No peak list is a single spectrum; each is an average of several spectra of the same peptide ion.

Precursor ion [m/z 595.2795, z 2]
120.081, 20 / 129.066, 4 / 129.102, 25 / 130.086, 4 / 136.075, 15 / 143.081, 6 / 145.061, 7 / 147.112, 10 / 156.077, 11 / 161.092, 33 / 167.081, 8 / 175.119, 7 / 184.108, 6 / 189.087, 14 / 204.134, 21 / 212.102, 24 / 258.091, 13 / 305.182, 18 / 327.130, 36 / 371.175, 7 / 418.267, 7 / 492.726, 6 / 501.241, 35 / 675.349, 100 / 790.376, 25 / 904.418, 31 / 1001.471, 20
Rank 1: TSPNDPC(+57.02)LTGK
Certainty: 0.99
Modified residues: carbamidomethylation on C7 | Monoisotopic mass: 1188.5445 Da
Matched peaks: 147.112 (y1), 204.134 (y2), 305.182 (y3), 418.267 (y4), 675.349 (y6), 790.376 (y7), 904.418 (y8), 1001.471 (y9), 501.241 (y9^2+), 189.087 (b2), 129.102 (y1-H2O), 130.086 (y1-NH3), 492.726 (y9-NH3^2+), 161.092 (a2), 184.108 (internal PN-CO), 212.102 (internal PN), 258.091 (internal PC(+57.02)), 327.130 (internal PND), 371.175 (internal PC(+57.02)L)

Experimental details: The specimen is from Homo sapiens. Fragmentation by HCD.